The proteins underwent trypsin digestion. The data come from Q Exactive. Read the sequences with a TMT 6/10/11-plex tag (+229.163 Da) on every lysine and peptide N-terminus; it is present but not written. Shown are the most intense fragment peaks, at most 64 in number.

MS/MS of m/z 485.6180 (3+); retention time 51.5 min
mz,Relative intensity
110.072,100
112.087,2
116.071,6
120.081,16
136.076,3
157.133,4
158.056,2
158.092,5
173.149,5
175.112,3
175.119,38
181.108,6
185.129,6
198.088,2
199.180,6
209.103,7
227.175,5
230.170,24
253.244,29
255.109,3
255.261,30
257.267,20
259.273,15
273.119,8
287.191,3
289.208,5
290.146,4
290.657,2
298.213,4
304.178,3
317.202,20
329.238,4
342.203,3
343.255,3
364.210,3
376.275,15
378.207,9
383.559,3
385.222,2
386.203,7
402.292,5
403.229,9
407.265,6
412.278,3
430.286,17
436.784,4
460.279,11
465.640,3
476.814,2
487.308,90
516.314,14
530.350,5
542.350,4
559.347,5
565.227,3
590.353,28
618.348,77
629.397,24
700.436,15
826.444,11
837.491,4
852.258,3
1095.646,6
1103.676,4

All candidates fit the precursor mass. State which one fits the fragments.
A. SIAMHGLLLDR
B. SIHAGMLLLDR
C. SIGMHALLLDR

C.

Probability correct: 99%
Assignments:
- immonium H, 110.07
- immonium R-NH3, 112.09
- int. AL-CO, 157.13
- y1-NH3, 158.09
- y1, 175.12
- int. HA-CO, 181.11
- int. AL, 185.13
- int. LL-CO, 199.18
- int. HA, 209.10
- int. LL, 227.18
- whole tag, 230.17
- y2-NH3, 273.12
- a1, 289.21
- y2, 290.15
- int. ALL, 298.21
- b1, 317.20
- int. LLD, 342.20
- b5²⁺, 378.21
- y3-H2O, 385.22
- y3-NH3, 386.20
- a2, 402.29
- y3, 403.23
- b2-H2O, 412.28
- b2, 430.29
- b3, 487.31
- y4, 516.31
- a4, 590.35
- b4, 618.35
- y5, 629.40
- y6, 700.44
- b6, 826.44
- y7, 837.49